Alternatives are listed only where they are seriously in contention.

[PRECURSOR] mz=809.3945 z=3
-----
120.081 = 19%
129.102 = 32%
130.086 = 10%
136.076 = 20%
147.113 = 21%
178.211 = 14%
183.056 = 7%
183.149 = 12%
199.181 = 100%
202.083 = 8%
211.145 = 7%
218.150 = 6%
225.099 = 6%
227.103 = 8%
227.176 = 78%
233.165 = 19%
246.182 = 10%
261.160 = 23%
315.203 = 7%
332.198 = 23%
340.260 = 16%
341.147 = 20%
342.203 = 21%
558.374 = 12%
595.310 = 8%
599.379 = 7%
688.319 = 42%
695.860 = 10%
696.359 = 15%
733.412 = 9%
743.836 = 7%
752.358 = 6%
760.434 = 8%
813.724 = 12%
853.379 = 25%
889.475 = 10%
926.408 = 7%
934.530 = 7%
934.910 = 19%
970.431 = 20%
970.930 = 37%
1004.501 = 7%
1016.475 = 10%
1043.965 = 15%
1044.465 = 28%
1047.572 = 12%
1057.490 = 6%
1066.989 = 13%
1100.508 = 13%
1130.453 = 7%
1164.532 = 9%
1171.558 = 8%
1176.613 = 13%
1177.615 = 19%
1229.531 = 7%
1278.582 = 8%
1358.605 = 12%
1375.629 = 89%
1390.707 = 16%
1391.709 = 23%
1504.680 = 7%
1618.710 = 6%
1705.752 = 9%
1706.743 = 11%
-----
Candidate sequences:
  LILFAYSNEPNC[Carbamidomethyl]DESDRGVVK: 99%
Chemical formula: C105H164N28O36S
Theoretical neutral mass: 2425.1584 Da
Stretches of unproven order: S15-V19
Peak annotations:
147.113	y1 +K
246.182	y2 +V
760.434	y7
889.475	y8 +E
1004.501	y9 +D
1164.532	y10 +C[Carbamidomethyl]
1278.582	y11 +N
1375.629	y12 +P
688.319	y12 2+
1504.680	y13 +E
1618.710	y14 +N
1705.752	y15 +S
853.379	y15 2+
934.910	y16 2+ +Y
970.431	y17 2+ +A
1043.965	y18 2+ +F
1100.508	y19 2+ +L
227.176	b2 +LI
340.260	b3 +L
129.102	y1-H2O
130.086	y1-NH3
1358.605	y12-NH3
743.836	y13-H2O 2+
199.181	a2
202.083	int. SN
227.103	int. EP
233.165	int. LF-CO
261.160	int. LF
332.198	int. LFA
341.147	int. NEP
120.081	imm. F
136.076	imm. Y
970.930	y17 2+ isotope
1044.465	y18 2+ isotope
1706.743	y15 isotope

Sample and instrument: Sample source (organism): Borreliella burgdorferi. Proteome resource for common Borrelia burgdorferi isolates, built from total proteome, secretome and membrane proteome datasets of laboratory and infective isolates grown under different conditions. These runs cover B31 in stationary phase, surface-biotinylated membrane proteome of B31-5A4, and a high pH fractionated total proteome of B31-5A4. Sample details: run type: fraction series; strain: B31-5A4; extract: total proteome, high pH reversed-phase fractionation; fraction: fraction 1.